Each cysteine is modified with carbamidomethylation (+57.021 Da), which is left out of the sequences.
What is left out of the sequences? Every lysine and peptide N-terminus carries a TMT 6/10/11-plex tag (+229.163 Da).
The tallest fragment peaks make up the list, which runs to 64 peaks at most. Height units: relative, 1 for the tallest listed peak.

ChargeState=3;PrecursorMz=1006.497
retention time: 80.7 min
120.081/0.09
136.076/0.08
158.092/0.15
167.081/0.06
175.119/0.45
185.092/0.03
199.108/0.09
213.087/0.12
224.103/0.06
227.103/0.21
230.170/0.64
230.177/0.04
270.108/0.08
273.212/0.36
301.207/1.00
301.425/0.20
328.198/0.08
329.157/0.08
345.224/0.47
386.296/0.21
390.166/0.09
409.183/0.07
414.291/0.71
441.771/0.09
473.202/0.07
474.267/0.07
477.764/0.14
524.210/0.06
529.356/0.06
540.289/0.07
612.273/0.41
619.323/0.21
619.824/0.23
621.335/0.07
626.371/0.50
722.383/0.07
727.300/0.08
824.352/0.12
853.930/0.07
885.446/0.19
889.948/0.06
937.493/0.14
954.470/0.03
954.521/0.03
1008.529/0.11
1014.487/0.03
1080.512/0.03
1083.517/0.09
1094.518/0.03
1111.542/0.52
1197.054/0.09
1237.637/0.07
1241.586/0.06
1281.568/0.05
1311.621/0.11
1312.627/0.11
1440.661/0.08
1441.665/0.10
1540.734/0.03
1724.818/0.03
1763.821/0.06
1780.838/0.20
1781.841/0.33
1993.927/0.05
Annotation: y1 (175.119), y3 (345.224), y4 (474.267), y5 (621.335), y6 (722.383), y7 (885.446), y8 (1014.487), y9 (1111.542), y11 (1311.621), y12 (1440.661), y16 (1780.838), b1 (301.207), b2 (414.291), b4 (626.371), b7 (954.521), b7(2+) (477.764), b10 (1237.637), b10(2+) (619.323), b15(2+) (853.930), y1-NH3 (158.092), y3-NH3 (328.198), y9-NH3 (1094.518), y16-NH3 (1763.821), b7-NH3 (937.493), b8-NH3 (1008.529), a1 (273.212), a2 (386.296), internal PS-H2O (167.081), internal PS (185.092), internal EP-CO (199.108), internal PN[Deamidated] (213.087), internal EP (227.103), internal PN[Deamidated]G (270.108), internal N[Deamidated]GR (329.157), internal PEY (390.166), internal PN[Deamidated]GRDA (612.273), F immonium (120.081), Y immonium (136.076), cleaved tag (230.170), b10(2+) iso1 (619.824), y11 iso1 (1312.627), y12 iso1 (1441.665), y16 iso1 (1781.841)
Potential peptides:
1. ALPN[Deamidated]GRDAPDGPSVEAEPEYTFEGLR - 0.98
Mods: deamidation on N4; Theoretical neutral mass: 3016.4617 Da; Explained intensity: 86%; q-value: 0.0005; Protein: Plectin (Plec, Q9QXS1); Location: 2769-2794

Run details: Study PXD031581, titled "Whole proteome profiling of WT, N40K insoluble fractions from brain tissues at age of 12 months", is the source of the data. The sample analysed here came from Mus musculus. Sample conditions: run type: fraction series; material: hippocampus; time: 12 months of age; extract: RIPA-insoluble fraction (8 M urea, 2% SDS); tmt mix: wild type and N40K transgenic; fraction: 25. Peptides were produced with trypsin as the protease. Peptides were fragmented with HCD and the spectra were recorded on Q Exactive HF.